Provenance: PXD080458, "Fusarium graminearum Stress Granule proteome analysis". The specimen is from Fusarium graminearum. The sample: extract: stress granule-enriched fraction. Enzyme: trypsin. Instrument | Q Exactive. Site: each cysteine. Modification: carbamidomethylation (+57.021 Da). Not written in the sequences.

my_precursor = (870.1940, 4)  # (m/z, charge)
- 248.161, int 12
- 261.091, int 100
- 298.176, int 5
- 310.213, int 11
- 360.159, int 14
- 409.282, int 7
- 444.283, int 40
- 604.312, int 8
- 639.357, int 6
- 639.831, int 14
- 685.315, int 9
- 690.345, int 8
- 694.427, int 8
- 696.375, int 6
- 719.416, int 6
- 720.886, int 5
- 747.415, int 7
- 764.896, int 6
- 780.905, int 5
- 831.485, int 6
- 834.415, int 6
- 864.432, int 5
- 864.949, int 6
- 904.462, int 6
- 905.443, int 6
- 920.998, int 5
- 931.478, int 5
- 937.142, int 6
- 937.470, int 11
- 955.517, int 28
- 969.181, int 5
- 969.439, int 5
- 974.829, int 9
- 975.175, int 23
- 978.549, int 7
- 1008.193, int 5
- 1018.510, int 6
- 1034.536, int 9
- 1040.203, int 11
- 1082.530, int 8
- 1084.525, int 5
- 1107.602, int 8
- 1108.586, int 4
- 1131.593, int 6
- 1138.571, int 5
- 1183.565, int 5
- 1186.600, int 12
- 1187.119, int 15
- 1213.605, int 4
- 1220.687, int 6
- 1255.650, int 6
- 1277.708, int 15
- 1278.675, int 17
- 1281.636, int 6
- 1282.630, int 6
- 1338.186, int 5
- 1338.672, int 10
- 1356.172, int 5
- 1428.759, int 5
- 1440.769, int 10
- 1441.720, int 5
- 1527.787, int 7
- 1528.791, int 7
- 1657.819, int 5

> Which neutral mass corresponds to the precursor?
M = (m/z − 1.00728) × 4 = 3476.747 Da.

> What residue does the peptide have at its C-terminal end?
Lysine, K.

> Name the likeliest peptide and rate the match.
MEVPVIVSNHPEYAALAESYGIEFHHLPVTK (prob. 99%)

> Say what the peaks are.
261.091: b2; 444.283: y4; 1277.708: y11; 360.159: b3; 248.161: y2; 1186.600: y21^2; 310.213: internal-PVI; 937.470: y25^3 iso1; 1040.203: y28^3; 1440.769: y12; 974.829: y26^3; 694.427: y6; 1107.602: y9; 1528.791: y13 iso1; 1527.787: y13; 978.549: y8; 409.282: internal-VPVI; 831.485: y7; 1220.687: y10; 639.357: y11^2; 937.142: y25^3; 920.998: y16^2; 864.432: y15^2; 1657.819: b30-NH3^2; 298.176: internal-PVT; 720.886: y12^2

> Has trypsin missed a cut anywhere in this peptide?
Zero missed sites.

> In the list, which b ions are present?
b2 and b3.

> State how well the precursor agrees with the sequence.
A theoretical m/z of 870.1932 puts the error at +0.9 ppm.

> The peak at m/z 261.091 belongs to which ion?
Ion: b2. m/z: 261.091. Corresponds to the first 2 residues (ME), charge 1+.